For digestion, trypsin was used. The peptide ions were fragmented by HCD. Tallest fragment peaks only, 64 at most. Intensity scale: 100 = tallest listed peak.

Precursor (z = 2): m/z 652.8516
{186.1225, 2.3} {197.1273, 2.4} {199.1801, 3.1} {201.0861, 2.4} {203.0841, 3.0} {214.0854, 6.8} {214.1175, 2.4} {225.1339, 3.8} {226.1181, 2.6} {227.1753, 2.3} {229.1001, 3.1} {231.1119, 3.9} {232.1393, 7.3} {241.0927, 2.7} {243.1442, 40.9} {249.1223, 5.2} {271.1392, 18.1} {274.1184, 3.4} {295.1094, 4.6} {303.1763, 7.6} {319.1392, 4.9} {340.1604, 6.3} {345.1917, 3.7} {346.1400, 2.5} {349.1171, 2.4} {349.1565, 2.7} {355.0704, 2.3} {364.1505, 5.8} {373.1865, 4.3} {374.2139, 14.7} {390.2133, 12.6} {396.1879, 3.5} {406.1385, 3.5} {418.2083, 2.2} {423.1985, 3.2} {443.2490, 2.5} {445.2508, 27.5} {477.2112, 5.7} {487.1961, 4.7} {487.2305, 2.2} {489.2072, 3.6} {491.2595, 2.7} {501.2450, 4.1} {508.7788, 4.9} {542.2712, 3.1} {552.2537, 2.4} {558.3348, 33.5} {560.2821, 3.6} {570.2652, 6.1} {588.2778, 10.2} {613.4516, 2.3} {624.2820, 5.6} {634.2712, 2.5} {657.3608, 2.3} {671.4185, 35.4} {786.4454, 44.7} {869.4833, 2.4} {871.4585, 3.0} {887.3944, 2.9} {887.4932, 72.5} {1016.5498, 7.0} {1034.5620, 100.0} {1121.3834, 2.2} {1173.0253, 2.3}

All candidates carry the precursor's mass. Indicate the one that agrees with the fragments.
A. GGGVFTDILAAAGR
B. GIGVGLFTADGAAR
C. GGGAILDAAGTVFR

Candidate A.

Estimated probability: 0.99
Fragment annotation: 232.1393 -> y2+, 303.1763 -> y3+, 374.2139 -> y4+, 445.2508 -> y5+, 558.3348 -> y6+, 671.4185 -> y7+, 786.4454 -> y8+, 887.4932 -> y9+, 1034.5620 -> y10+, 271.1392 -> b4+, 418.2083 -> b5+, 869.4833 -> y9-H2O+, 1016.5498 -> y10-H2O+, 508.7788 -> y10-H2O++, 501.2450 -> b6-H2O+, 243.1442 -> a4+, 390.2133 -> a5+, 199.1801 -> IL-CO internal, 214.1175 -> GGV internal, 227.1753 -> IL internal, 231.1119 -> FT-H2O internal, 249.1223 -> FT internal, 346.1400 -> FTD-H2O internal, 364.1505 -> FTD internal, 443.2490 -> TDIL internal